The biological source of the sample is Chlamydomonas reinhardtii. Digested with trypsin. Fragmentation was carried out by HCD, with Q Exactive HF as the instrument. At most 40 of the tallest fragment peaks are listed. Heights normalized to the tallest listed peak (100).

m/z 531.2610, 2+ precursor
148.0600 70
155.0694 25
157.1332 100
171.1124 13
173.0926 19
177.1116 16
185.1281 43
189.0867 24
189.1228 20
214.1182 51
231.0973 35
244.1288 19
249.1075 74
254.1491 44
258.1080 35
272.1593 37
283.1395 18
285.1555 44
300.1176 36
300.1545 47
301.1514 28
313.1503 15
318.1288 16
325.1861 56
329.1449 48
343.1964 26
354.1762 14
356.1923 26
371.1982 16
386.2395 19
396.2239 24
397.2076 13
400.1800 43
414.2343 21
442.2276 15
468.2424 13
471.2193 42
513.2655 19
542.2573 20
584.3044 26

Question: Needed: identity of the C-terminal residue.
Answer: That is glutamate (E).

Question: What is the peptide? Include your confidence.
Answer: ALDAAAAAASTE
P(correct): 0.99
Competing matches: none

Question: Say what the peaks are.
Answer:
| m/z | ion |
|---|---|
| 148.06 | y1 |
| 157.13 | a2 |
| 185.13 | b2 |
| 214.12 | int(AAA) |
| 231.10 | y2-H2O |
| 249.11 | y2 |
| 258.11 | int(DAA) |
| 272.16 | a3 |
| 285.16 | int(AAAA) |
| 300.15 | b3 |
| 301.15 | int(AAAS) |
| 318.13 | y3-H2O |
| 329.14 | int(DAAA) |
| 414.23 | a5 |
| 442.23 | b5 |
| 513.27 | b6 |
| 584.30 | b7 |